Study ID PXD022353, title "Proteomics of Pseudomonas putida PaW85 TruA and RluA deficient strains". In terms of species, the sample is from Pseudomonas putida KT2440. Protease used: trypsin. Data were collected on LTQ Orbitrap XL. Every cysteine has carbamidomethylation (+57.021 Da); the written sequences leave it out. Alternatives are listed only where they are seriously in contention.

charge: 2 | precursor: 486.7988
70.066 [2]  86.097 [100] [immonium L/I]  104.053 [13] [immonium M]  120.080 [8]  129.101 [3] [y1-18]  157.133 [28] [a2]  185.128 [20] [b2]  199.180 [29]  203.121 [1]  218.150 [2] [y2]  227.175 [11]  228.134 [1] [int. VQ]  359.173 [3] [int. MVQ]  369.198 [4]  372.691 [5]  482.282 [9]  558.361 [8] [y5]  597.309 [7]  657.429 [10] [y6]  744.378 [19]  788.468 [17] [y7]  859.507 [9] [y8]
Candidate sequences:
1. LAMVQVLAK (prob. 0.99)
Molecular formula: C44H81N11O11S
Calculated monoisotopic mass: 971.5838 Da
Mass error: -0.7 ppm
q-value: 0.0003
Source protein: Farnesyl diphosphate synthase (ispA, Q88QG6)
Residues: 138-146
Observed mass: 971.583 Da
Looks chimeric with: LLFDLHGR [z=2] - b2 227.175, y3 369.198, y4 482.282, y5 597.309, y6 744.378